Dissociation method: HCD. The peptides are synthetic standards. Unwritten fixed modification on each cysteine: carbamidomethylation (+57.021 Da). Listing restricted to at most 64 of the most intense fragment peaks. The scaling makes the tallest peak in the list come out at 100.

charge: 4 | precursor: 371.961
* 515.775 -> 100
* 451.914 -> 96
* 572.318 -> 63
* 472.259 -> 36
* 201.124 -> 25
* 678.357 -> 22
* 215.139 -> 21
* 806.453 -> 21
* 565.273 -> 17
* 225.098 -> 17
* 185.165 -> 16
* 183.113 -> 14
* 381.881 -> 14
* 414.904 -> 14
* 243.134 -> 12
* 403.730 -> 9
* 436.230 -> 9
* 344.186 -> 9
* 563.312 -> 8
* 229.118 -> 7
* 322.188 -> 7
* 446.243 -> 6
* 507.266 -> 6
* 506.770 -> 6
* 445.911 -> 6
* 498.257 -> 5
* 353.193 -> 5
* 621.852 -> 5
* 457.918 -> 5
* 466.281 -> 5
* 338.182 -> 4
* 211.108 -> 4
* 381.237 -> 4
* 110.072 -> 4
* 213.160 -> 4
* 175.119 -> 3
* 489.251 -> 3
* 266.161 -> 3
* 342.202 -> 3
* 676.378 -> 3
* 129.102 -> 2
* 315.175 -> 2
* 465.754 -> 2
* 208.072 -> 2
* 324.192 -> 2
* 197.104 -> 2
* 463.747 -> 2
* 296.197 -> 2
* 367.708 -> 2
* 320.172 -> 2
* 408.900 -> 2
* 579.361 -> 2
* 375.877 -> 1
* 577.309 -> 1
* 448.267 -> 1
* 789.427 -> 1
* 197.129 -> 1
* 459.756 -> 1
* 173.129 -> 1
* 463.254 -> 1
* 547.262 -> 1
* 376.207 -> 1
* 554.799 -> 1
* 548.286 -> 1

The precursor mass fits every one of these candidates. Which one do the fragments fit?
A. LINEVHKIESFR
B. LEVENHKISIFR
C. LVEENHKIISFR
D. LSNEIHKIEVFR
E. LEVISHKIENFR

Answer: E
The b and y ion matches total 3 for A, 9 for B, 7 for C, 4 for D and 18 for E.

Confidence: 0.99
What each peak is: H immonium at 110.072, int(IS-CO) at 173.129, y1 at 175.119, int(IS-H2O) at 183.113, int(VI-CO) at 185.165, int(SH-CO) at 197.104, int(IS) at 201.124, int(EV-H2O) at 211.108, int(VI) at 213.160, a2 at 215.139, int(SH) at 225.098, int(EV) at 229.118, b2 at 243.134, int(HK) at 266.161, y7+++ at 315.175, int(ISH-H2O) at 320.172, y2 at 322.188, b3-H2O at 324.192, int(ISH) at 338.182, b3 at 342.202, y8+++ at 344.186, int(SHK) at 353.193, precursor-NH3++++ at 367.708, y9+++ at 381.881, y6++ at 403.730, y10+++ at 414.904, y3 at 436.230, y11+++ at 457.918, y7-H2O++ at 463.254, y7-NH3++ at 463.747, int(ISHK) at 466.281, y7++ at 472.259, y8-H2O++ at 506.770, y8-NH3++ at 507.266, y8++ at 515.775, y4-H2O at 547.262, y9-H2O++ at 563.312, y4 at 565.273, y9++ at 572.318, y10++ at 621.852, y5 at 678.357, y6-NH3 at 789.427, y6 at 806.453